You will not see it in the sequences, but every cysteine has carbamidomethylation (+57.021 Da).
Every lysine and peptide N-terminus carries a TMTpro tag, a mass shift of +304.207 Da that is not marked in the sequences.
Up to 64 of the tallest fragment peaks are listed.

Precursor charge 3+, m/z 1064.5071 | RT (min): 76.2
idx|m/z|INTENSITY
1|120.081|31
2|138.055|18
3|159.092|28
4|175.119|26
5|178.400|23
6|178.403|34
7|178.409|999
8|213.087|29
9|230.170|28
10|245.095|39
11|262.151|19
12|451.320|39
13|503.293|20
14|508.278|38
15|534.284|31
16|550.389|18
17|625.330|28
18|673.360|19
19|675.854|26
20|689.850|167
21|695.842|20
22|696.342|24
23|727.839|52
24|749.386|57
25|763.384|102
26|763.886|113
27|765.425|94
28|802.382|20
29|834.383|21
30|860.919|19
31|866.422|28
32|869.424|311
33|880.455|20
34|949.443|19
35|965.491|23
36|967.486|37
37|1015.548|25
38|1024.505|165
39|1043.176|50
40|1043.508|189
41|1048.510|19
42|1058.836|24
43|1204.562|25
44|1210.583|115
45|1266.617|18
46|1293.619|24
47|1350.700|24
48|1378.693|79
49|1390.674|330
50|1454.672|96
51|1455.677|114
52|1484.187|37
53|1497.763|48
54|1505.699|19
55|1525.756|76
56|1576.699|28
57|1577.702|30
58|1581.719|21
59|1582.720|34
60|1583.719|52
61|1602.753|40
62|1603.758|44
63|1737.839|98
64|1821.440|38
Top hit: NDRPVEFSEFPDPM(ox)WGSDYVQLSR (prob. 0.99)
Modified residues: oxidation on M14
Share of listed intensity explained: 57%
Species: Homo sapiens
Neutral mass: 3190.499 Da
Interpreted peaks: y12-CH4SO (1390.67), b12++ (869.42), b9++ (689.85), y9 (1024.51), y10 (1210.58), y12 iso1 (1455.68), b10++ iso1 (763.89), b10++ (763.38), b12 (1737.84), y12 (1454.67), y6 (765.43), b9 (1378.69), b10 (1525.76), y12++ (727.84), prec-CH4SO+++ (1043.18), a10 (1497.76), y14-CH4SO iso1 (1603.76), y14-CH4SO (1602.75), b6++ (508.28), y8 (967.49), b2 (534.28), Imm-F (120.08), Imm-W (159.09), b8++ (625.33), y1 (175.12), b6 (1015.55), a9 (1350.70), prec-NH3+++ (1058.84), y11-CH4SO (1293.62), y12-CH4SO++ iso1 (696.34), y12-CH4SO++ (695.84), y4 (503.29), y7 (880.46), y13-CH4SO (1505.70), b3-NH3 (673.36), y2 (262.15)

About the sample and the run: This one is from Homo sapiens. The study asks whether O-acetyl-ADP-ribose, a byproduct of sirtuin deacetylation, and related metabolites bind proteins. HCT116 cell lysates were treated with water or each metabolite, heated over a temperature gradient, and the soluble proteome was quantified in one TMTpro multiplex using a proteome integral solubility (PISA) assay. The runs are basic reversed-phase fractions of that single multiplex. Recorded for this sample: strain: HCT116; material: cell lysate; extract: soluble fraction after 48-58 °C heat gradient; multiplexed treatments: water control, O-acetyl-ADP-ribose, ADP-ribose, nicotinamide, NAD, AMP (1 mM each). Protease: trypsin. Mass spectrometer Orbitrap Fusion Lumos, fragmentation HCD.